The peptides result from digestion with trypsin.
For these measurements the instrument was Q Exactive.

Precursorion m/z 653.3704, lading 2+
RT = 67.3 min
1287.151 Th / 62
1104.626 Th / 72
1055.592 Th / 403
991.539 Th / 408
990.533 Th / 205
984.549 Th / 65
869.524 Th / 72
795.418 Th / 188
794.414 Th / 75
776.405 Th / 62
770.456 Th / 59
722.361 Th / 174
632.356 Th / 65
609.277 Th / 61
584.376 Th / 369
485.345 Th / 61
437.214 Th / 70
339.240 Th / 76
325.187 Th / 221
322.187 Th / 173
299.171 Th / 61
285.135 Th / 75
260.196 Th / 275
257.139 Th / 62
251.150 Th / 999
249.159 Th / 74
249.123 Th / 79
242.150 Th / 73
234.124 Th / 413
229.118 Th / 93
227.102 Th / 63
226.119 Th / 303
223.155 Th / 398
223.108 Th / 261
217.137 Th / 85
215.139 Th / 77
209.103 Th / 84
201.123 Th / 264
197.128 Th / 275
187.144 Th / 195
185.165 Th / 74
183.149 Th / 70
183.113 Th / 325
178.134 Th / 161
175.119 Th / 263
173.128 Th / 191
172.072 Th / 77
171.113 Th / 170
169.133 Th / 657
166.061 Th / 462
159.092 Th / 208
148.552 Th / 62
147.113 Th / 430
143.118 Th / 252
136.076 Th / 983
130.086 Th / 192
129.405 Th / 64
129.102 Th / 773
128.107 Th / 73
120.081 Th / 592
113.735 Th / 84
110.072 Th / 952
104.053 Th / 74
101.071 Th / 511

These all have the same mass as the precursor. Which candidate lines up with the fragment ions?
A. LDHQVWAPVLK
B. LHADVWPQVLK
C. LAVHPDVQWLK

B. Ion types: b and y; matched: 3 for A, 11 for B and 2 for C.

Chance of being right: 0.99
Interpreted peaks: 101.071 = imm Q | 110.072 = imm H | 129.102 = y1-H2O | 130.086 = y1-NH3 | 147.113 = y1 | 159.092 = imm W | 223.155 = a2 | 251.150 = b2 | 260.196 = y2 | 322.187 = b3 | 325.187 = PQV internal | 437.214 = b4 | 584.376 = y5 | 722.361 = b6 | 770.456 = y6 | 869.524 = y7 | 984.549 = y8 | 1055.592 = y9